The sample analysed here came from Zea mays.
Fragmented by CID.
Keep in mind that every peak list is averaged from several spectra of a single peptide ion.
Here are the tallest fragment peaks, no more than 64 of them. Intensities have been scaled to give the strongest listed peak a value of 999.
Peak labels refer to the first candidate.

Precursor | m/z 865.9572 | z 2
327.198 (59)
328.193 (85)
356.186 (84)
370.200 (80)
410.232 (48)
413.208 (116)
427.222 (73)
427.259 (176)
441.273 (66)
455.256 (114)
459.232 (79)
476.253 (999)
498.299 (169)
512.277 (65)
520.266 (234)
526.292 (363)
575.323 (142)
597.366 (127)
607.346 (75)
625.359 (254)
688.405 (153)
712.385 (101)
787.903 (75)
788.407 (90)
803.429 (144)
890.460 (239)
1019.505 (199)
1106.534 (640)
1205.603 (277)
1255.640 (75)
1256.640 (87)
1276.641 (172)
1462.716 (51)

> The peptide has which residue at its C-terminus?
R, arginine.

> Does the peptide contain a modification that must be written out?
Modifications to report: none.

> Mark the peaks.
476.253 y(4) | 1106.534 y(10) | 526.292 b(7) | 1205.603 y(11) | 625.359 b(8) | 890.460 y(8) | 1019.505 y(9) | 427.259 a(6) | 1276.641 y(12) | 498.299 a(7) | 688.405 y(6) | 803.429 y(7) | 575.323 y(5) | 597.366 a(8) | 455.256 b(6) | 712.385 b(9) | 788.407 y(16)²⁺ iso1 | 1256.640 b(14) iso1 | 459.232 y(4)-NH3 | 1255.640 b(14) | 787.903 y(16)²⁺ | 607.346 b(8)-H2O | 327.198 b(4)

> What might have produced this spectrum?
GVLGGAAVSESDLVPGFR
Confidence: 0.99